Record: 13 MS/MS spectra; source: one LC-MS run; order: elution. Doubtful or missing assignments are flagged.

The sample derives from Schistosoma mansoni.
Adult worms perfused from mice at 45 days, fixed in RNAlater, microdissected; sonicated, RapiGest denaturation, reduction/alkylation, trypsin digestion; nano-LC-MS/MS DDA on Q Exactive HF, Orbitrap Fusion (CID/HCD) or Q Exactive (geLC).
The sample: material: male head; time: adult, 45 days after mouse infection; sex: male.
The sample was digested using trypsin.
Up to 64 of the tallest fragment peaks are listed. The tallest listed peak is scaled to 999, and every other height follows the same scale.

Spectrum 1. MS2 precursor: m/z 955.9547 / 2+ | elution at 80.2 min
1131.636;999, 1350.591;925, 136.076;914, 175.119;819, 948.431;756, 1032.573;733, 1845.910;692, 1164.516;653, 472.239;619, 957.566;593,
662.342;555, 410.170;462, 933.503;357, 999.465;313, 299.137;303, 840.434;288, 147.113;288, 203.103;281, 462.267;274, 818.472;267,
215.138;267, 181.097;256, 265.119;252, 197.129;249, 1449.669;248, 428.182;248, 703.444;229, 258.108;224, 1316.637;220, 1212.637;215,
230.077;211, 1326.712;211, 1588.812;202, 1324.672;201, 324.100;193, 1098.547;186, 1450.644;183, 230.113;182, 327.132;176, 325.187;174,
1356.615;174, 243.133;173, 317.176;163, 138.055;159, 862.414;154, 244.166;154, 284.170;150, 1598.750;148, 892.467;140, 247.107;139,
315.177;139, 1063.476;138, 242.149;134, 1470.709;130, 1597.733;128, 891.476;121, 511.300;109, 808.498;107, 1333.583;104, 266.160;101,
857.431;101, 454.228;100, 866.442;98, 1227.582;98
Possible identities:
  KGQFVWTDGNDAESISR at M+1, secure
Calculated monoisotopic mass: 1908.8966 Da | Observed mass: 1909.895 Da (M+1 peak)
What each peak is: 175.119 = y1; 462.267 = y4; 662.342 = y6; 948.431 = y9; 1063.476 = y10; 1164.516 = y11; 1333.583 = y12-NH3; 1350.591 = y12; 1449.669 = y13

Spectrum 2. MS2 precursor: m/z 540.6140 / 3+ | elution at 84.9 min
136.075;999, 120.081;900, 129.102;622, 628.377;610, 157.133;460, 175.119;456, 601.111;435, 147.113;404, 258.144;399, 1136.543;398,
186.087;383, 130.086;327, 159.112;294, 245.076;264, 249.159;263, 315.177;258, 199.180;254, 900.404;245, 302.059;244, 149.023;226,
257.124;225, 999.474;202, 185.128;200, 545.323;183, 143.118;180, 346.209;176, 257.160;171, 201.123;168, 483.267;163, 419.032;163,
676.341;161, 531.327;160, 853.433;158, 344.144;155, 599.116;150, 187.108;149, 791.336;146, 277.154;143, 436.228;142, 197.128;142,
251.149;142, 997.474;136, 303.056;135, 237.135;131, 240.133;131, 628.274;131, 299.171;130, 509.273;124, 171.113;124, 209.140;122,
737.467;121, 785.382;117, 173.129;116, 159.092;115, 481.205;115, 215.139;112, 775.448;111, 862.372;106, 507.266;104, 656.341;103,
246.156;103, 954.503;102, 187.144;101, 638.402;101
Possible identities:
  LANAIHVDEFYAQK at M+1, secure
Calculated monoisotopic mass: 1617.8151 Da | Observed mass: 1618.820 Da (M+1 peak)
What each peak is: 120.081 = Imm-F; 129.102 = y1-H2O; 130.086 = y1-NH3; 136.075 = Imm-Y; 147.113 = y1; 157.133 = a2; 185.128 = b2; 257.124 = internal ANA; 257.160 = y2-H2O; 258.144 = y2-NH3; 299.171 = b3; 344.144 = internal VDE; 346.209 = y3; 436.228 = internal NAIH; 481.205 = internal HVDE; 509.273 = y4; 656.341 = y5; 785.382 = y6; 900.404 = y7; 999.474 = y8; 1136.543 = y9

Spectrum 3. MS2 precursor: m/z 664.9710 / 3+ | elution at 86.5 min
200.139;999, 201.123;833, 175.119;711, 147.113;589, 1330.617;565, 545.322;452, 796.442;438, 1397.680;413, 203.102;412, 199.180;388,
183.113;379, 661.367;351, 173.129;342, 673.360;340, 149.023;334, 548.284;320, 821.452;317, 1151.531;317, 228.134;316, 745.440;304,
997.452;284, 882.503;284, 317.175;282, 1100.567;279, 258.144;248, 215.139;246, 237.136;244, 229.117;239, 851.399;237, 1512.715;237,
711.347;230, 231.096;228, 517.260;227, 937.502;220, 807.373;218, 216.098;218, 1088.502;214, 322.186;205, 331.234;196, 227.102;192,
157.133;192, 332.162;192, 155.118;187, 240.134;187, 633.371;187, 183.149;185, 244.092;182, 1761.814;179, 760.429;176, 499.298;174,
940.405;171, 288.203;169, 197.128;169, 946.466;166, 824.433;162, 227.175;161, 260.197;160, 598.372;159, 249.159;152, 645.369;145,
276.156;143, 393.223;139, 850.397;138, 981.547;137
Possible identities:
  TEFTDFVHPEDRPNMR at M+2, secure
Calculated monoisotopic mass: 1989.9003 Da | Observed mass: 1991.891 Da (M+2 peak)
What each peak is: 175.119 = y1; 203.102 = a2; 231.096 = b2; 517.260 = y4; 673.360 = y5; 807.373 = y13 2+; 997.452 = y8-NH3; 1151.531 = y9; 1397.680 = y11; 1512.715 = y12

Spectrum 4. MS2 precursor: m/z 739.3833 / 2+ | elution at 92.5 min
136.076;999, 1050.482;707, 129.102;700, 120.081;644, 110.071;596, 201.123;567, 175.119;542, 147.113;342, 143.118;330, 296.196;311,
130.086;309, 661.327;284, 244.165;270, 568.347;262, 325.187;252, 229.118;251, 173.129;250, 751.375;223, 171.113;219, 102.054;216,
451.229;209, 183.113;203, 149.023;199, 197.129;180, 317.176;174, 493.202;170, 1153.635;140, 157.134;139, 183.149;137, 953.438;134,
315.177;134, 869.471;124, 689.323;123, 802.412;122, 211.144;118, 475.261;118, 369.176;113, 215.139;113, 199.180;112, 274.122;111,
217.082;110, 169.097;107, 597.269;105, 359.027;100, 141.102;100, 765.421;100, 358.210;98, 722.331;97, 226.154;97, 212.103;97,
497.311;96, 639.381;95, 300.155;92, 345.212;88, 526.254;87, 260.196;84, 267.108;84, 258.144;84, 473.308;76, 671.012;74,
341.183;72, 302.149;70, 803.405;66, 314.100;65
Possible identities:
  LSILPSDFEGKDR at M+1, secure
Calculated monoisotopic mass: 1475.7620 Da | Observed mass: 1476.752 Da (M+1 peak)
What each peak is: 102.054 = Imm-E; 120.081 = Imm-F; 173.129 = a2; 175.119 = y1; 183.113 = b2-H2O; 201.123 = b2; 296.196 = b3-H2O; 475.261 = y4; 751.375 = y6; 953.438 = y8; 1050.482 = y9

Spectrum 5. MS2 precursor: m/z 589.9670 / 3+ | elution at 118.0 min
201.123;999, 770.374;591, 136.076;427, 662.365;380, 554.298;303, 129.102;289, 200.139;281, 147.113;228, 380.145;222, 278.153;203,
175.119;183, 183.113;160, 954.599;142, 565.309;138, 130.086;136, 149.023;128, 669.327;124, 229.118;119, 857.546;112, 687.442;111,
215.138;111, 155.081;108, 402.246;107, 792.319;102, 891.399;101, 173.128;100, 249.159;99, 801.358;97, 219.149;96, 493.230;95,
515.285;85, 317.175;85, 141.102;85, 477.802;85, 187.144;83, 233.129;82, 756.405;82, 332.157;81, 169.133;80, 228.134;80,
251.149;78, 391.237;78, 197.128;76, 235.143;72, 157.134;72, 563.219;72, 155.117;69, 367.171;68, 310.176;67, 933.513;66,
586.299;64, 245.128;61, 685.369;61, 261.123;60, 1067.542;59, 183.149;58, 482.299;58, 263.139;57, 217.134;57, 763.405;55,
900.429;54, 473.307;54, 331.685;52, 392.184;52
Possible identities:
  TQHFYDVLTPYAVGR at M+1, secure
Calculated monoisotopic mass: 1765.8788 Da | Observed mass: 1766.879 Da (M+1 peak)
What each peak is: 136.076 = Imm-Y; 175.119 = y1; 331.685 = y6 2+; 367.171 = b3; 402.246 = y4; 565.309 = y5; 662.365 = y6; 763.405 = y7; 891.399 = b7

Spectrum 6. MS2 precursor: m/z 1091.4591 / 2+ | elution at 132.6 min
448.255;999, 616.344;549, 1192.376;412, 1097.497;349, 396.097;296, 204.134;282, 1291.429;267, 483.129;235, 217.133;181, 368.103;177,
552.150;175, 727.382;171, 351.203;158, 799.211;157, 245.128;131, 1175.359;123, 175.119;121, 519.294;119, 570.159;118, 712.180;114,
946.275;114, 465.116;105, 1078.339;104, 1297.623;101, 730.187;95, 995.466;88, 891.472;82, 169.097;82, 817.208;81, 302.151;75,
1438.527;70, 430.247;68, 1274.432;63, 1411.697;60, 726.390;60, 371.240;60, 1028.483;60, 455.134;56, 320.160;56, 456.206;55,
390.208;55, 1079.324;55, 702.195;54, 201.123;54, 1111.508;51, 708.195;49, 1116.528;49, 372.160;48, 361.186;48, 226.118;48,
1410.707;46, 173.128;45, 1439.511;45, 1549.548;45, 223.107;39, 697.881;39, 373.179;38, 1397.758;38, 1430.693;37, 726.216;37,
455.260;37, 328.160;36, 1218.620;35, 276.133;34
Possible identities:
  C(pyrocam)DHSSC(cam)SFNNVFQPAPFGK, favoured
Observed mass: 2180.904 Da
What each peak is: 169.097 = internal PA; 204.134 = y2; 217.133 = internal PF-CO; 226.118 = internal QP; 245.128 = internal PF; 276.133 = internal FQ; 302.151 = internal PFG; 328.160 = internal NNV; 351.203 = y3; 361.186 = internal NVF; 368.103 = a3; 396.097 = b3; 430.247 = y4-H2O; 448.255 = y4; 455.134 = a4; 465.116 = b4-H2O; 483.129 = b4; 519.294 = y5; 552.150 = b5-H2O; 570.159 = b5; 616.344 = y6; 702.195 = a6; 712.180 = b6-H2O; 727.382 = y7-NH3; 730.187 = b6; 799.211 = b7-H2O; 891.472 = y8; 946.275 = b8-H2O; 1078.339 = b9; 1175.359 = b10-NH3; 1192.376 = b10; 1218.620 = y11; 1274.432 = b11-NH3; 1291.429 = b11; 1438.527 = b12; 1549.548 = b13-NH3

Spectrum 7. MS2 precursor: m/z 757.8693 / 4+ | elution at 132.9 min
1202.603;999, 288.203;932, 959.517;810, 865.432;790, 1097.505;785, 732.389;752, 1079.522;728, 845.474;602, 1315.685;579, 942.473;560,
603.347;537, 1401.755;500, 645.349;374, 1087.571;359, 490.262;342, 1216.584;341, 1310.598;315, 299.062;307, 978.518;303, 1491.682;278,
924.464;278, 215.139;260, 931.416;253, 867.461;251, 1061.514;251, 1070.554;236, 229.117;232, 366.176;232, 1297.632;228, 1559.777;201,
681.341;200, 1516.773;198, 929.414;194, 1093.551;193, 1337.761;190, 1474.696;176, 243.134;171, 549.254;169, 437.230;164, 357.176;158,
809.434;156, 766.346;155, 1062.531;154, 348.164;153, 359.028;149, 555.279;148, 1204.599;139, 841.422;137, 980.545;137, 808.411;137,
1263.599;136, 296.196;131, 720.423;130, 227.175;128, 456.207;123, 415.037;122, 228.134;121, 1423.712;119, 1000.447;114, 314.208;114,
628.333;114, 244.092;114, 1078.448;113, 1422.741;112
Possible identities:
  EVHLKPDSNWGGNGLLGC(cam)DIGYGYLHR at M+1, favoured
  EVHLKPDSNWGGN(deam)GLLGC(cam)DIGYGYLHR, outside chance
Observed mass: 3027.448 Da (M+1 peak)
What each peak is for the leading candidate: 229.117 = b2; 348.164 = b3-H2O; 366.176 = b3; 645.349 = y5; 808.411 = y6; 865.432 = y7; 978.518 = y8; 1061.514 = y19 2+; 1093.551 = y9; 1263.599 = b11; 1310.598 = y11; 1474.696 = b14-NH3; 1491.682 = b14

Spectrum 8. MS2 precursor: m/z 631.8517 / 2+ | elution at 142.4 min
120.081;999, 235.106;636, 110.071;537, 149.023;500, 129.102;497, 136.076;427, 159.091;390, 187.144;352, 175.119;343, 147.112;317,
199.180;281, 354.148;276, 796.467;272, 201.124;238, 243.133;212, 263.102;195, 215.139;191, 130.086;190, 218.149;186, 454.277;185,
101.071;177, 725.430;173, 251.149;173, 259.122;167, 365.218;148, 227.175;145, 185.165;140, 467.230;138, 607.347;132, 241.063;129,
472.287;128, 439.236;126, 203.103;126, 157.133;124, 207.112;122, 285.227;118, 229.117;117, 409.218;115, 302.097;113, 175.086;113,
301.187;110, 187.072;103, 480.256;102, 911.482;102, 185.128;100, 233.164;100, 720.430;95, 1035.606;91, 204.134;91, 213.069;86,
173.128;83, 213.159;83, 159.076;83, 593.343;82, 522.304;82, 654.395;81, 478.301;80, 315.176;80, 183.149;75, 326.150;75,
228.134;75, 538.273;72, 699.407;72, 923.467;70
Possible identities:
  C(pyrocam)PLLAASIHLGK, favoured
Observed mass: 1261.689 Da
What each peak is: 110.071 = Imm-H; 129.102 = y1-H2O; 130.086 = y1-NH3; 147.112 = y1; 204.134 = y2; 213.069 = a2; 241.063 = b2; 326.150 = a3; 354.148 = b3; 409.218 = internal ASIH; 439.236 = a4; 454.277 = y4; 467.230 = b4; 538.273 = b5; 654.395 = y6; 725.430 = y7; 796.467 = y8

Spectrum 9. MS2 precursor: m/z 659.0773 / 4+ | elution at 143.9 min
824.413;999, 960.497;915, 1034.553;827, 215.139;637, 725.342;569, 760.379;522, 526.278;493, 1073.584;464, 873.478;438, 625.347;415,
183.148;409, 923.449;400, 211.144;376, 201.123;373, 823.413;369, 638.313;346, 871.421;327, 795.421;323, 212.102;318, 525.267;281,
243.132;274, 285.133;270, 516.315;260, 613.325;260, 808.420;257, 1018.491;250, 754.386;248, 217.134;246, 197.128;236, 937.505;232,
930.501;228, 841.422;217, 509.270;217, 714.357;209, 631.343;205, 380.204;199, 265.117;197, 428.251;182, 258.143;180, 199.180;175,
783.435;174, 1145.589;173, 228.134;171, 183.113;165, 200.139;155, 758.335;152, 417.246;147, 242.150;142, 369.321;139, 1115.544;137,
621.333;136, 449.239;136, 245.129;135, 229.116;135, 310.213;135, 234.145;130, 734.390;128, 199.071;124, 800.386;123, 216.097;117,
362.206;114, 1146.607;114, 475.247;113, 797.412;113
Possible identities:
  YEGKDDNLDLPNLSQFGLHELSK at M+1, uncertain
  YEGKDDN(deam)LDLPNLSQFGLHELSK, outside chance
Observed mass: 2632.280 Da (M+1 peak)
What each peak is for the leading candidate: 234.145 = y2; 265.117 = a2; 613.325 = y5; 621.333 = y11-NH3 2+; 783.435 = y7; 800.386 = b21 3+; 930.501 = y8; 1145.589 = y10

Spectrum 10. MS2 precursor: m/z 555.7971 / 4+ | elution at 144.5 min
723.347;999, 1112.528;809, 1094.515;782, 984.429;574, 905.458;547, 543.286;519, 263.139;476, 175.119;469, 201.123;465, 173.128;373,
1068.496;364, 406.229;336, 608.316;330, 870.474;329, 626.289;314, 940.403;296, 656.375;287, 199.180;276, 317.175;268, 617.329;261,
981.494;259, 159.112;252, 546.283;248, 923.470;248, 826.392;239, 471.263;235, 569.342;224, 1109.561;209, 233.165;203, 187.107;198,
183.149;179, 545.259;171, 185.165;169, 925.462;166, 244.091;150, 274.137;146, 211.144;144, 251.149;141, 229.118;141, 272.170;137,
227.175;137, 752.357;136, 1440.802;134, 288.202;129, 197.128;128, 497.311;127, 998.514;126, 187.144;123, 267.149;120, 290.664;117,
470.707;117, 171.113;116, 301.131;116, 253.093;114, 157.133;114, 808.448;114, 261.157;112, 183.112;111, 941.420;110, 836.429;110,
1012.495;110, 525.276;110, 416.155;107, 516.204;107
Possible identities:
  PPIYHDLSVSLQDVLHGTTK, secure
Calculated monoisotopic mass: 2219.1586 Da | Precursor error: +0.3 ppm | Observed mass: 2219.159 Da | Cleavage: one end was not made by the enzyme
What each peak is: 263.139 = y5-H2O 2+; 274.137 = internal SVS; 406.229 = y4; 416.155 = internal YHD; 471.263 = b4; 525.276 = y5-H2O; 543.286 = y5; 546.283 = b10-H2O 2+; 608.316 = b5; 626.289 = internal PIYHD; 656.375 = y6; 723.347 = b6; 836.429 = b7; 870.474 = y8; 905.458 = b8-H2O; 923.470 = b8; 981.494 = y9-NH3; 998.514 = y9; 1109.561 = b10

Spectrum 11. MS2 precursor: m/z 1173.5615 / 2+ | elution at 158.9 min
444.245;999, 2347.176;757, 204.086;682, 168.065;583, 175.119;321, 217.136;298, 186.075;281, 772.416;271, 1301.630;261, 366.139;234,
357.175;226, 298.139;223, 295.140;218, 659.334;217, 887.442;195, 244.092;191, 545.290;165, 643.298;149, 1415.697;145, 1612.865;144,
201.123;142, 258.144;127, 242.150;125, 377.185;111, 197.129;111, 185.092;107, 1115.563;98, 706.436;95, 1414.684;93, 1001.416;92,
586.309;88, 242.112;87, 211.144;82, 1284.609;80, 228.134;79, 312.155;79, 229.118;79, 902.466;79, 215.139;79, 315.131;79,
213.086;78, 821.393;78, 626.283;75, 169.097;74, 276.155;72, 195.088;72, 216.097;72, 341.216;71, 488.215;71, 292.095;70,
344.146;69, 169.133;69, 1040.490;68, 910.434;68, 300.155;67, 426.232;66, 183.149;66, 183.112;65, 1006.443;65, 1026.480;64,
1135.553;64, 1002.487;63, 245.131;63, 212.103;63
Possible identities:
  MLQDAGWEIGELDDLNTPAEK at M+1, secure
Calculated monoisotopic mass: 2344.0893 Da | Observed mass: 2345.108 Da (M+1 peak)
What each peak is: 217.136 = a2; 244.092 = internal DAG; 245.131 = b2; 258.144 = y2-H2O; 276.155 = y2; 298.139 = internal PAE; 300.155 = internal EIG; 315.131 = internal QDA; 344.146 = internal LDD; 357.175 = internal LQD; 426.232 = y4-H2O; 444.245 = y4; 488.215 = b4; 545.290 = y5; 659.334 = y6; 772.416 = y7; 887.442 = y8; 1002.487 = y9; 1026.480 = b9-H2O; 1115.563 = y10; 1284.609 = y12-NH3; 1301.630 = y12; 1414.684 = y13; 1415.697 = y13 M+1

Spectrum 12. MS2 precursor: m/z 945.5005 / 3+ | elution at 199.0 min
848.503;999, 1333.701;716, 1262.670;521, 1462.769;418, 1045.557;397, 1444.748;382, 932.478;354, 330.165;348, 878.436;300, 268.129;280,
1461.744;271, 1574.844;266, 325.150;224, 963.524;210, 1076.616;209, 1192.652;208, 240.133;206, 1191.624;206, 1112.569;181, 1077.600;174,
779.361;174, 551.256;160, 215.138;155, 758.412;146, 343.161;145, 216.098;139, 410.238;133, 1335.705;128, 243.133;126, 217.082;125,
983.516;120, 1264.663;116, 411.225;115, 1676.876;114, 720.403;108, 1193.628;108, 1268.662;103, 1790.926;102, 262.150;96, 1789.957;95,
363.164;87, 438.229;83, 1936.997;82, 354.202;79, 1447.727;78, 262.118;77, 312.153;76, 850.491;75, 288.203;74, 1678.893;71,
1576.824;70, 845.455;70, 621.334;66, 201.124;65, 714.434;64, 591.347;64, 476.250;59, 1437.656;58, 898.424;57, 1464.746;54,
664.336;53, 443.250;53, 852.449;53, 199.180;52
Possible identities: not identified
Observed mass: 2833.480 Da

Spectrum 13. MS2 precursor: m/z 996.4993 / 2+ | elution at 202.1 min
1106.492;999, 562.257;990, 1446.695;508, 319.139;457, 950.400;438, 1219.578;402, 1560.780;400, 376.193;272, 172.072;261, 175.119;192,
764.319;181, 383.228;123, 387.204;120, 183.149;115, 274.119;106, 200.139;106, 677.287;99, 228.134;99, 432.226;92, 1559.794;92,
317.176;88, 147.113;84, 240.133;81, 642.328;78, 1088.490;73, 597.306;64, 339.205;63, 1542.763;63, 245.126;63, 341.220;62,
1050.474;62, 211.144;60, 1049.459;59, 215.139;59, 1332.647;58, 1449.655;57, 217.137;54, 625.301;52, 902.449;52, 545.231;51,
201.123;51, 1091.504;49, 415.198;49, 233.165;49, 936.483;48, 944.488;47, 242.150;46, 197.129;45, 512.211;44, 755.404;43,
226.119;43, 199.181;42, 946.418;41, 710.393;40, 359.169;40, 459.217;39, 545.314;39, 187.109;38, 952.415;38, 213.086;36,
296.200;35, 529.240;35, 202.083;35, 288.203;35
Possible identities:
  GNFIINLLGVWSDGEGGSR at M+1, secure
Calculated monoisotopic mass: 1989.9908 Da | Observed mass: 1990.984 Da (M+1 peak)
What each peak is: 172.072 = b2; 175.119 = y1; 200.139 = internal IN-CO; 202.083 = internal GGS; 228.134 = internal IN; 245.126 = y2-NH3; 274.119 = internal WS; 319.139 = b3; 341.220 = internal IIN; 359.169 = y4-NH3; 376.193 = y4; 415.198 = b4-NH3; 432.226 = b4; 545.231 = y6-NH3; 545.314 = b5; 562.257 = y6; 642.328 = b6-NH3; 677.287 = y7; 755.404 = b7-NH3; 764.319 = y8; 950.400 = y9; 1049.459 = y10; 1088.490 = y11-H2O; 1106.492 = y11; 1219.578 = y12; 1332.647 = y13; 1446.695 = y14; 1542.763 = y15-NH3; 1559.794 = y15